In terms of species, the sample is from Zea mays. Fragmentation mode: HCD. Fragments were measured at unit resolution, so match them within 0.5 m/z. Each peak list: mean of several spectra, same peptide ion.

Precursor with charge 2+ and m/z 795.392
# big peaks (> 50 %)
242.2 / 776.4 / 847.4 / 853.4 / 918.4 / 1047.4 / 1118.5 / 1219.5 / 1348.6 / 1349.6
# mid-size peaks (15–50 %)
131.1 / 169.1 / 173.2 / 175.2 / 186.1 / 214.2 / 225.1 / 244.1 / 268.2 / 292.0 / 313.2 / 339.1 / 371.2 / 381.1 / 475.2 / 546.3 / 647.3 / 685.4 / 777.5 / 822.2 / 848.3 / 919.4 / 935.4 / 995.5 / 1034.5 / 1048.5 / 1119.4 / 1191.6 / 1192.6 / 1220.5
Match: LQETAEAAETAASAAR
Est. probability: 99%
Modifications: none
Elemental formula: C64H108N20O27
Theoretical neutral mass: 1588.7693 Da
Share of listed intensity explained: 68%
Bond coverage: 11 of 15
Peak assignments: 175.2 [y1]; 214.2 [a2]; 225.1 [b2-NH3]; 242.2 [b2]; 371.2 [b3]; 475.2 [y5]; 546.3 [y6]; 647.3 [y7]; 776.4 [y8]; 777.5 [y8 isotope]; 847.4 [y9]; 848.3 [y9 isotope]; 918.4 [y10]; 919.4 [y10 isotope]; 1047.4 [y11]; 1048.5 [y11 isotope]; 1118.5 [y12]; 1119.4 [y12 isotope]; 1219.5 [y13]; 1220.5 [y13 isotope]; 1348.6 [y14]; 1349.6 [y14 isotope]